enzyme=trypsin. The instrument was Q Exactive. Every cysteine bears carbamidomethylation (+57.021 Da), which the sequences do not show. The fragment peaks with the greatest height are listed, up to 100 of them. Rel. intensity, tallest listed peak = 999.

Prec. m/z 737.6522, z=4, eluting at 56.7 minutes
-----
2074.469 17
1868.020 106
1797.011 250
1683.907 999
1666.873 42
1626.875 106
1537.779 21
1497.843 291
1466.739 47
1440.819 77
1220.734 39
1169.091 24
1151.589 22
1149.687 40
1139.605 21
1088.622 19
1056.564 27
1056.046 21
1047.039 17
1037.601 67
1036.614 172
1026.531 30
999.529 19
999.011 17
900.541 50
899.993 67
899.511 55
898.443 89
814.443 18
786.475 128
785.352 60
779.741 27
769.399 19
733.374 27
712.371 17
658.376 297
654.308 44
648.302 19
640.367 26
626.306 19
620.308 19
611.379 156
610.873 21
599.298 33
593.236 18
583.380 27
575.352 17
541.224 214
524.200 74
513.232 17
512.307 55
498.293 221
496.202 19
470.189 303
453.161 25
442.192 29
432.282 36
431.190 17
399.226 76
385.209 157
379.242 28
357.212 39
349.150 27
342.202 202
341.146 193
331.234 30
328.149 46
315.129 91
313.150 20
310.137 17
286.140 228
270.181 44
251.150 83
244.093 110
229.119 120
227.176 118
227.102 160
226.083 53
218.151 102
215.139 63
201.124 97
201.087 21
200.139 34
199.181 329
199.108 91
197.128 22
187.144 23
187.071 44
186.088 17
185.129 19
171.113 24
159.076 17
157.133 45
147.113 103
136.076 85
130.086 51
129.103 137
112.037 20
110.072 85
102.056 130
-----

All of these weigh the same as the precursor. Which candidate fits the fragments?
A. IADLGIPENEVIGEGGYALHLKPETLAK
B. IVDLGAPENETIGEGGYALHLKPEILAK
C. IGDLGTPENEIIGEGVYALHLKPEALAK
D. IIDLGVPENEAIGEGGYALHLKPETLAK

Choice D (IIDLGVPENEAIGEGGYALHLKPETLAK). The matched b and y ions number 18 for A, 5 for B, 6 for C and 22 for D.

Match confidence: very high, 99%
Peak labels: 102.056 E immonium, 110.072 H immonium, 129.103 y1-H2O, 130.086 y1-NH3, 136.076 Y immonium, 147.113 y1, 157.133 int(AI-CO), 159.076 int(GE-CO), 171.113 int(LG), 185.129 int(AI), 187.071 int(GE), 187.144 int(TL-CO), 197.128 int(VP), 199.108 int(PE-CO), 199.181 a2, 200.139 y2-H2O, 201.087 int(EA), 201.124 y2-NH3, 215.139 int(TL), 218.151 y2, 226.083 int(EN-H2O), 227.102 int(PE), 227.176 b2, 229.119 int(ID), 244.093 int(EN), 251.150 int(LH), 270.181 int(LGV), 286.140 int(DLG), 310.137 int(PET-H2O), 315.129 int(NEA), 328.149 int(PET), 331.234 y3, 341.146 int(PEN), 342.202 b3, 349.150 int(GGYA), 379.242 int(HLK), 385.209 int(DLGV), 399.226 int(IDLG), 432.282 y4, 470.189 int(PENE), 512.307 b5, 541.224 int(PENEA), 575.352 y10++, 583.380 a6, 610.873 y11++, 611.379 b6, 640.367 y6-H2O, 654.308 int(PENEAI), 658.376 y6, 779.741 y22+++, 786.475 y7, 1036.614 y9, 1149.687 y10, 1151.589 b11, 1220.734 y11, 1440.819 y13, 1497.843 y14, 1626.875 y15, 1666.873 y16-NH3, 1683.907 y16, 1868.020 y18